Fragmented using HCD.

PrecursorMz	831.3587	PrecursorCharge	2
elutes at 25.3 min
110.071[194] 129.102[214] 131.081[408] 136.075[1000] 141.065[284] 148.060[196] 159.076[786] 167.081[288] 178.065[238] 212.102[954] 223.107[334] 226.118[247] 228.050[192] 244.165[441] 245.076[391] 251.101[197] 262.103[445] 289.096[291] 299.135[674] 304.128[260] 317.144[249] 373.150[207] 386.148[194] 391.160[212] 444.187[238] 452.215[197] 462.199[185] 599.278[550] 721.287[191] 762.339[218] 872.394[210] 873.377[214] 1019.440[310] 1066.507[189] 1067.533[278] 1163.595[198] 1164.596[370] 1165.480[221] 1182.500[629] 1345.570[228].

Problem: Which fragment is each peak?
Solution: 136.075 -> immonium Y; 212.102 -> b3-H2O; 159.076 -> b2; 299.135 -> b4-H2O; 1182.500 -> y9; 599.278 -> y5; 262.103 -> y2; 131.081 -> a2; 245.076 -> y2-NH3; 223.107 -> SY-CO internal; 1019.440 -> y8; 141.065 -> b2-H2O; 317.144 -> b4; 1345.570 -> y10; 1165.480 -> y9-NH3; 762.339 -> y6; 873.377 -> y7-NH3; 872.394 -> y7-H2O; 251.101 -> SY internal; 148.060 -> y1; 110.071 -> immonium H; 462.199 -> b5-H2O

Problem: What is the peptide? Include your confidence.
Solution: ASASYYEQYHSLNE
P(correct): 0.99

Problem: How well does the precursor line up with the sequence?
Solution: Calculated m/z 831.3575 implies an error of +1.4 ppm.

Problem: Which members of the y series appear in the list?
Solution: y1, y2, y5, y6, y8, y9 and y10.